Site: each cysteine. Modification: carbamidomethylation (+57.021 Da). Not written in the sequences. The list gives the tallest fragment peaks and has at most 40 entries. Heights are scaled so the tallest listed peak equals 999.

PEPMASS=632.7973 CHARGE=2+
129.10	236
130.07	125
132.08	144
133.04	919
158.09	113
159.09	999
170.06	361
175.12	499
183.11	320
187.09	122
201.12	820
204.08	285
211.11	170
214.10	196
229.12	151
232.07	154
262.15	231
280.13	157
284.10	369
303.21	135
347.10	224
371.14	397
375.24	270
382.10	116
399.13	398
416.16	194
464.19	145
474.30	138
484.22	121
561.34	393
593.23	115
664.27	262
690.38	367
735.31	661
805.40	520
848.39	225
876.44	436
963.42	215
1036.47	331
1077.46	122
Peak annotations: 175.12: y(1)+ | 262.15: y(2)+ | 375.24: y(3)+ | 474.30: y(4)+ | 561.34: y(5)+ | 690.38: y(6)+ | 805.40: y(7)+ | 876.44: y(8)+ | 1036.47: y(9)+ | 229.12: b(2)+ | 158.09: y(1)-NH3+ | 211.11: b(2)-H2O+ | 371.14: b(3)-H2O+ | 201.12: a(2)+ | 347.10: internal CAD | 133.04: immonium C(cam)
Suggested sequence: EVCADESVLSR (99%)
Precursor error: +2.8 ppm
Cleavages seen: 9 of 10
Measured neutral mass: 1263.580 Da
Termini: one end was not made by the enzyme
Residues the ladder does not order: E1-V2

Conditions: The sample originates from Salmo salar. Sample details: material: blood serum. Protein digestion was performed with trypsin. Recorded with HCD fragmentation (instrument: Q Exactive).